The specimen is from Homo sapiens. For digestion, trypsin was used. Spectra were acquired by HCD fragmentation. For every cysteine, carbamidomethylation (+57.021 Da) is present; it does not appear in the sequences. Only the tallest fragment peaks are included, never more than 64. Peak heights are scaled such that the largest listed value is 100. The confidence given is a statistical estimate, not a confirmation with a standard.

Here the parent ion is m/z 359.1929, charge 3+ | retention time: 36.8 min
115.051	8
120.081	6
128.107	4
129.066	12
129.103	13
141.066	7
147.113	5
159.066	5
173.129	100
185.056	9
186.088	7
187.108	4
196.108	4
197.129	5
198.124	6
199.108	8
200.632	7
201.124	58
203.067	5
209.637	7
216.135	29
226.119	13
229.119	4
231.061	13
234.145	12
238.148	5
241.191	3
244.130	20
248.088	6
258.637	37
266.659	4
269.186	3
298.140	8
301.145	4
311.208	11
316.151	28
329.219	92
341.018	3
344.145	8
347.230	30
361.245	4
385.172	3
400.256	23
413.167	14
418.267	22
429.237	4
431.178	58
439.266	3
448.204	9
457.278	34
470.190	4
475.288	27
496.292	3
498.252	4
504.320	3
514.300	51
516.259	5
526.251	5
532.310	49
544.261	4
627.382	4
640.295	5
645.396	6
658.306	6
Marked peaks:
ion	m/z
y1+ +K	147.113
y2+ +S	234.145
y3+ +L	347.230
y4+ +A	418.267
y4++	209.637
y5+ +G	475.288
y5++	238.148
y6+ +G	532.310
y6++	266.659
y7+ +I	645.396
b2+ +SI	201.124
b3+ +D	316.151
b4+ +D	431.178
b5+ +I	544.261
b7+ +GG	658.306
y1-H2O+	129.103
y2-H2O+	216.135
y3-H2O+	329.219
y4-H2O+	400.256
y4-H2O++	200.632
y5-H2O+	457.278
y6-H2O+	514.300
y7-H2O+	627.382
b3-H2O+	298.140
b4-H2O+	413.167
b5-H2O+	526.251
b7-H2O+	640.295
a2+	173.129
GG internal	115.051
GA internal	129.066
GGA internal	186.088
DD-CO internal	203.067
ID internal	229.119
DD internal	231.061
IDD internal	344.145
Sequences that fit:
- SIDDIGGALSK 0.99
Molecular formula: C45H78N12O18; Theoretical neutral mass: 1074.5557 Da; Error: +1.1 ppm; Explained intensity: 79%; Source protein: Hemoglobin subunit zeta (HBZ, P02008); Taxon: Homo sapiens; Neutral mass: 1074.557 Da; Order taken from the database: S1-I2